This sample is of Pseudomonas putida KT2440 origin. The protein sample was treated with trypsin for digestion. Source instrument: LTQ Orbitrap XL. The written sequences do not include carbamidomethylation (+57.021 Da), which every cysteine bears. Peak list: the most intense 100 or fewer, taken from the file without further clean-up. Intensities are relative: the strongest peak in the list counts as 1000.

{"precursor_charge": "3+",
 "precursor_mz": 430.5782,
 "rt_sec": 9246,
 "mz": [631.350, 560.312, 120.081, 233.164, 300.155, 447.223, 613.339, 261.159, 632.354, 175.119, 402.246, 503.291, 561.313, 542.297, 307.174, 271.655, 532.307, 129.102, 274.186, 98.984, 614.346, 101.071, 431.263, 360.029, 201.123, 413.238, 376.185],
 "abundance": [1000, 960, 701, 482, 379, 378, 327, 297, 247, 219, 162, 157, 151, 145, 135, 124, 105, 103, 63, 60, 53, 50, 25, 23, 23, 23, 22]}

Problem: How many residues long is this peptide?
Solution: Number of residues: 12.

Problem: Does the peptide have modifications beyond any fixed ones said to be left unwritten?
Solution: Negative.

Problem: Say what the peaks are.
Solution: 175.119 y(1), 274.186 y(2), 402.246 y(3), 503.291 y(4), 631.350 y(6), 261.159 b(2), 447.223 b(4), 560.312 b(5), 271.655 y(5)-H2O^2, 613.339 y(6)-H2O, 307.174 y(6)-H2O^2, 542.297 b(5)-H2O, 233.164 a(2), 300.155 LAD internal, 413.238 LADL internal, 101.071 Q immonium, 120.081 F immonium, 561.313 b(5)+i, 614.346 y(6)-H2O+i, 632.354 y(6)+i

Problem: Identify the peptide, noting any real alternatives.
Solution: {"FLADLVAGTQVR": 0.99}